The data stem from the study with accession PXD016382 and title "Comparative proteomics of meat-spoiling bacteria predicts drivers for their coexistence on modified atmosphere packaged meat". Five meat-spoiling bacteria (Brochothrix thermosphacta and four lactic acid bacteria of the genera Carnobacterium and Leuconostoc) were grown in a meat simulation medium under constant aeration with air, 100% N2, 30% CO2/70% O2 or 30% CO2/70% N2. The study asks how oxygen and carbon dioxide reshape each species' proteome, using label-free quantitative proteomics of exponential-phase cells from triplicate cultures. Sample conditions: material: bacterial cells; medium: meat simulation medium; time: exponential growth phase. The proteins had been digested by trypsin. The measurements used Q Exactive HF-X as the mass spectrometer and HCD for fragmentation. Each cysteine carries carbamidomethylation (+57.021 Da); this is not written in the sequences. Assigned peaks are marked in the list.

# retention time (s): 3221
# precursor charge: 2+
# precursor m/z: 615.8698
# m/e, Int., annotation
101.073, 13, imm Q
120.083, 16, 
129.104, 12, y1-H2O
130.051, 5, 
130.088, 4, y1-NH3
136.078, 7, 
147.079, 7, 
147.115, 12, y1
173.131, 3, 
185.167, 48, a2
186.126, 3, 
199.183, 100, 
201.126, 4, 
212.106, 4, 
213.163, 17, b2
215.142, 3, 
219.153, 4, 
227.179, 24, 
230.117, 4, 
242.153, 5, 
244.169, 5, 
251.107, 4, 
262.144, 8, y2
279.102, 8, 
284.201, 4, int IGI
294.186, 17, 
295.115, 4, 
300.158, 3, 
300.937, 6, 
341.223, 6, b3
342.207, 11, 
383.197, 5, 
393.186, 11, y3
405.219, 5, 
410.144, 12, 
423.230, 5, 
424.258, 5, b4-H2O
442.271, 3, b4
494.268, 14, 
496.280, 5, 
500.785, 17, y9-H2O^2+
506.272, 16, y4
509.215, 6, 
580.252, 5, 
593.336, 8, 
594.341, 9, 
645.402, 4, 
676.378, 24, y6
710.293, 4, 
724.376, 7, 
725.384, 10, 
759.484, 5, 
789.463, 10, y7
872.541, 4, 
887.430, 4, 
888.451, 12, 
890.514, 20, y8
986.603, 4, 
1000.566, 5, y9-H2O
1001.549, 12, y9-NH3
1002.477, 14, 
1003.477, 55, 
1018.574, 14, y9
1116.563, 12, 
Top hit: VIQTIGILMDK
Reliability: confident
Molecular formula: C55H99N13O16S
Backbone bonds with an ion: 8 of 10